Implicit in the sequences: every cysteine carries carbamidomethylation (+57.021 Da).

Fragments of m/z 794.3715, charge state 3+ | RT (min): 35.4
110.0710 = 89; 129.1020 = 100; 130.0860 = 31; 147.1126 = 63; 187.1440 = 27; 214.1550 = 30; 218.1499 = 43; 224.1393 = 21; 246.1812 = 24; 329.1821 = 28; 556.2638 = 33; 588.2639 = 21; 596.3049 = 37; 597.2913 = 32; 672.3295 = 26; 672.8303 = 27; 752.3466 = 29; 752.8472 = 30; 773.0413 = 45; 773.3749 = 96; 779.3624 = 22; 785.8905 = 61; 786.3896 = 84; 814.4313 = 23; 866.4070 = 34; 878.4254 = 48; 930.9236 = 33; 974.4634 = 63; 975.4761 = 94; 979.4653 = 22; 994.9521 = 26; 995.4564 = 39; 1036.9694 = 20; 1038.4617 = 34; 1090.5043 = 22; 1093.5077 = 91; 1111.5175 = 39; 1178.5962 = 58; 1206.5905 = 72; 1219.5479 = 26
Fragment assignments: 147.1126 y1+ +K; 246.1812 y2+ +V; 779.3624 y6+; 1038.4617 y8+ +CV; 588.2639 y9++ +H; 878.4254 b7+; 979.4653 b8+ +T; 1093.5077 b9+ +N; 1206.5905 b10+ +I; 672.3295 b11++ +H; 752.3466 b12++ +C; 866.4070 b14++ +VE; 930.9236 b15++ +E; 994.9521 b16++ +Q; 129.1020 y1-H2O+; 130.0860 y1-NH3+; 814.4313 y7-CH4SO+; 974.4634 y8-CH4SO+; 1111.5175 y9-CH4SO+; 556.2638 y9-CH4SO++; 1178.5962 a10+; 773.0413 p-CH4SO+++; 329.1821 internal-TNI; 110.0710 immonium H; 672.8303 b11++ isotope; 752.8472 b12++ isotope; 773.3749 p-CH4SO+++ isotope; 995.4564 b16++ isotope
Possible identities: {"ALRDW[+31.9898]GFTNIHCVEEQM[+15.9949]VK": "leaning, 75%", "other": "doubtful, 25%"}

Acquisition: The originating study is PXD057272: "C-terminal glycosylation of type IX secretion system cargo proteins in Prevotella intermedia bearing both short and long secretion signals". In terms of species, the sample is from Prevotella intermedia ATCC 25611 = DSM 20706. Cleavage enzyme: trypsin. The instrument in this experiment was Orbitrap Fusion Lumos.